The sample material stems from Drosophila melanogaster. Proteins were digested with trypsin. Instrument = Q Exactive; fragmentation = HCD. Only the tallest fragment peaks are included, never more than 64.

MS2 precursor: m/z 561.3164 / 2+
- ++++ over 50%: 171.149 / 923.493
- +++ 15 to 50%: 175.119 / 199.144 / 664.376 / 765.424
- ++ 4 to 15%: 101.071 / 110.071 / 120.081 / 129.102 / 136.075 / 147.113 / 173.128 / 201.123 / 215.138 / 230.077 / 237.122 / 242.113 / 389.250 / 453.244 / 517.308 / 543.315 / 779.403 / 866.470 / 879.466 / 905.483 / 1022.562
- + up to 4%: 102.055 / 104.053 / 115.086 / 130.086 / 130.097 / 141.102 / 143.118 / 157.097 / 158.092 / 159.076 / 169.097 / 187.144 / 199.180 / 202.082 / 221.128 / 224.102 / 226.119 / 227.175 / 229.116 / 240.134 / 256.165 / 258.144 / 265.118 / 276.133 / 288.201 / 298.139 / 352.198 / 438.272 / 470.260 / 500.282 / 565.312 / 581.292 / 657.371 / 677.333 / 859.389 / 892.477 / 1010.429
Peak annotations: 101.071 (imm(Q)), 120.081 (imm(F)), 129.102 (int VG-CO), 157.097 (int VG), 158.092 (y1-NH3), 159.076 (int GT), 171.149 (a2), 175.119 (y1), 187.144 (int TI-CO), 199.144 (b2), 215.138 (int TI), 240.134 (int VGT-H2O), 256.165 (b3), 258.144 (int VGT), 276.133 (int FQ), 288.201 (y2), 389.250 (y3), 453.244 (y8-H2O++), 500.282 (y4-NH3), 517.308 (y4), 664.376 (y5), 765.424 (y6), 866.470 (y7), 905.483 (y8-H2O), 923.493 (y8), 1022.562 (y9)
Leading candidate: VVGTTFQTIR - 0.90
Elemental formula: C50H84N14O15 | Intensity explained: 73% | Bond coverage: 9 of 9 | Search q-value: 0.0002 | Order taken from the database: none